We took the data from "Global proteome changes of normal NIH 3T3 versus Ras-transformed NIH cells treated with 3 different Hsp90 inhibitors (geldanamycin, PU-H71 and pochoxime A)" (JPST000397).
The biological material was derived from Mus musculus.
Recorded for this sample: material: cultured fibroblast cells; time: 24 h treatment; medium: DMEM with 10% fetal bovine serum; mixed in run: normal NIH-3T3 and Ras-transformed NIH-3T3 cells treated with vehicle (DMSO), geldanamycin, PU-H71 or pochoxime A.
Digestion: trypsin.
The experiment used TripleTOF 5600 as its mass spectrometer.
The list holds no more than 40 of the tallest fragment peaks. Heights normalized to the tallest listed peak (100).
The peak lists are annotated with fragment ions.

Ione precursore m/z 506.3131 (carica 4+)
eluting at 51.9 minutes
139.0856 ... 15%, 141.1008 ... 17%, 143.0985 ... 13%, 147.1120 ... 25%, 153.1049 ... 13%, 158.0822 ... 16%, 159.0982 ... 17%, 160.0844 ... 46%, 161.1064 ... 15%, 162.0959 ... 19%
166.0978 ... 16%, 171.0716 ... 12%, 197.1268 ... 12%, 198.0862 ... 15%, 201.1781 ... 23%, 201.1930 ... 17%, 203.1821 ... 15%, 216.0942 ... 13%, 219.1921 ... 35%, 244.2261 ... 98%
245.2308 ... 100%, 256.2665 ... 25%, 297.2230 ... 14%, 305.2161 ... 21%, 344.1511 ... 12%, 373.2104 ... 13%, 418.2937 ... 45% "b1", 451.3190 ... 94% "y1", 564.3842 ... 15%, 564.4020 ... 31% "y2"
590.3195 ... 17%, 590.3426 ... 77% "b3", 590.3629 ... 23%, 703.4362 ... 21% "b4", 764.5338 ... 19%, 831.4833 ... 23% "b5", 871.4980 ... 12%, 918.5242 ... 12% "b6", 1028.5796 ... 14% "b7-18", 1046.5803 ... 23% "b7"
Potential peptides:
1. [+304.2054]-IGDLQSQIVSLLK[+304.2054]	almost certain, 99%
Modifications: an iTRAQ 8-plex tag on the N-terminus and an iTRAQ 8-plex tag on K13; Chemical formula: C77[13C]14H160N22[15N]2O26; Error: -5.6 ppm; Share of listed intensity explained: 32%; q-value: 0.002; Protein: Collagen alpha-3(VI) chain (Col6a3, E9PWQ3); Protein's organism: Mus musculus; Stretches of unproven order: G2-D3, I8-L11